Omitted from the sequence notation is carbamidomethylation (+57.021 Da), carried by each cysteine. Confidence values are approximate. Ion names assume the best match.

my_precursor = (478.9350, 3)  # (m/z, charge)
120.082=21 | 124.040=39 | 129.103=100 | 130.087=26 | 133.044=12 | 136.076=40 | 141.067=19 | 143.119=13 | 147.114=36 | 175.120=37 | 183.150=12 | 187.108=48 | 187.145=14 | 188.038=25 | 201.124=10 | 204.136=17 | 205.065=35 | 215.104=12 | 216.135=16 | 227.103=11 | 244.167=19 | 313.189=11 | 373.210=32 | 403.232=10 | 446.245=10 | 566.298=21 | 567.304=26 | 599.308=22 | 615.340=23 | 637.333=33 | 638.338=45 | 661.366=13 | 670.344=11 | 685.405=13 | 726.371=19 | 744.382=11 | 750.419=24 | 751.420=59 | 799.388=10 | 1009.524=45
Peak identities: 147.114 y1 | 373.210 y3 | 187.108 y3++ | 599.308 y5 | 670.344 y6 | 799.388 y7 | 1009.524 y9 | 129.103 y1-H2O | 130.087 y1-NH3 | 183.150 a2 | 313.189 PSK internal
Suggested sequence: IPSKPLEAPEPEK 99%
Calculated monoisotopic mass: 1433.7766 Da | Matched intensity: 35% | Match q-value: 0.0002 | Precursor neutral mass: 1433.783 Da | Order not shown by the fragments: I1-K4, P5-L6, P9-E10, P11-E12

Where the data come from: The sample was sourced from Arabidopsis thaliana. Soluble proteins from ground 6 DAS seedlings in HEPES buffer, short SDS-PAGE, in-gel trypsin digestion; nanoLC on a 40 cm C18 column, 60 min gradient, Q Exactive HF DDA (top 30). Conditions of this sample: strain: Col-0; genotype: wild type; material: seedlings (cotyledons); treatment: none (no lincomycin); time: 6 days after sowing; extract: soluble protein fraction. Enzyme used for proteolysis: trypsin.